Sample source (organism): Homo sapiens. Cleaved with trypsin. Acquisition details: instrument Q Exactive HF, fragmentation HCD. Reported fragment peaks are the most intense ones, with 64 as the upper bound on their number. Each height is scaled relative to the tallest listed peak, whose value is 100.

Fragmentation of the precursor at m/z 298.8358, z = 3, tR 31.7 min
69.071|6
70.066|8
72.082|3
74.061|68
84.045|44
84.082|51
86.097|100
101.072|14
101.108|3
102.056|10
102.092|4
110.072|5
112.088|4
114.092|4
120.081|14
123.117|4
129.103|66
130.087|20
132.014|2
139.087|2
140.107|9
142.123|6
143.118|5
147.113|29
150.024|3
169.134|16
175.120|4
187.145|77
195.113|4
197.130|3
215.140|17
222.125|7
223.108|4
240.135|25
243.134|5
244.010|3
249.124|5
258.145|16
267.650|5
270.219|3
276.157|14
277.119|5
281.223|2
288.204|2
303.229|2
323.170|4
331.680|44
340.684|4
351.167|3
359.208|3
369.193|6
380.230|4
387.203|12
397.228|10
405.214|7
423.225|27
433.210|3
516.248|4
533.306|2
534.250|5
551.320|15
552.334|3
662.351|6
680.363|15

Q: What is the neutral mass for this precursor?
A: (m/z − 1.00728) × 3 = 893.486 Da.

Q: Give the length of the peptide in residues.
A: 7 residues.

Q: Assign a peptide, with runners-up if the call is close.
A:
  TIEKFEK - 0.99

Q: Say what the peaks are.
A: {"147.113": "y1", "74.061": "y1++", "276.157": "y2", "423.225": "y3", "551.320": "y4", "680.363": "y5", "340.684": "y5++", "397.228": "y6++", "215.140": "b2", "129.103": "y1-H2O", "130.087": "y1-NH3", "258.145": "y2-H2O", "405.214": "y3-H2O", "533.306": "y4-H2O", "267.650": "y4-NH3++", "662.351": "y5-H2O", "331.680": "y5-H2O++", "197.130": "b2-H2O", "187.145": "a2", "243.134": "int. IE", "249.124": "int. FE-CO", "277.119": "int. FE", "84.045": "immonium E-H2O", "84.082": "immonium K-NH3", "86.097": "immonium L/I", "101.108": "immonium K", "102.056": "immonium E", "120.081": "immonium F"}

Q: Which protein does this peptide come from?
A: Elongation factor 1-alpha 1 (EEF1A1, P68104), residues 38 to 44 (not unique: other genes encoding it, 2).

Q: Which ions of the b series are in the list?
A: b2.

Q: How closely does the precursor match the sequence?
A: The theoretical m/z is 298.8359, which gives an error of -0.3 ppm.